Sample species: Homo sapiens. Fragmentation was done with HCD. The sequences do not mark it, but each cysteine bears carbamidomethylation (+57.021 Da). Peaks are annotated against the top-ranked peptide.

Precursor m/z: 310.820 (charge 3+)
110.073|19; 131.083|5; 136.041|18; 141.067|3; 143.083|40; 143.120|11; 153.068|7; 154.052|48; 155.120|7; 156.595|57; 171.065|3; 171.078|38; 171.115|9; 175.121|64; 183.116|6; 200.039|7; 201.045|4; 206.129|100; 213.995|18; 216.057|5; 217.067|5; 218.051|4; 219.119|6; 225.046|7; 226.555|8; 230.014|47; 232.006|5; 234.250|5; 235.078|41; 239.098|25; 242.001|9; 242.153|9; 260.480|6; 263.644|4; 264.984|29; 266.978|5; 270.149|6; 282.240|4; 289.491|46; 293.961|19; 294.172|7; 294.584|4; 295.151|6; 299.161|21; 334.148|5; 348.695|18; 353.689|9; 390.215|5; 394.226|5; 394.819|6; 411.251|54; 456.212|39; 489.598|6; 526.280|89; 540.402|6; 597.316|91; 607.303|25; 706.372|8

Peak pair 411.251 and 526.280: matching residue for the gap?
That is a gap of 115.029, so it matches aspartate (D) (residue mass 115.027).

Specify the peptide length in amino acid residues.
8 amino acid residues.

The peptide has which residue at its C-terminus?
R = arginine.

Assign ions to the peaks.
y3^2 at 206.129; y5 at 597.316; y4 at 526.280; y1 at 175.121; y2^2 at 156.595; y3 at 411.251; prec-CH4SO^3 at 289.491; b2 at 235.078; b5-CH4SO at 456.212; b2-CH4SO at 171.078; y5^2 at 299.161; imm(H) at 110.073; y6^2 at 348.695; internal-VA-CO at 143.120; internal-VA at 171.115; y2-H2O at 294.172; b3-CH4SO at 270.149; y2-NH3 at 295.151; b3 at 334.148; y3-NH3 at 394.226; b2-H2O at 217.067; y4^2 at 263.644

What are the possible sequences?
SM(+15.99)VADVHR [90%]

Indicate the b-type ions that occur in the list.
b2 and b3.

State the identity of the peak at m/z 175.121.
m/z 175.121 is due to y1, that is, the last residue (R), charge 1+.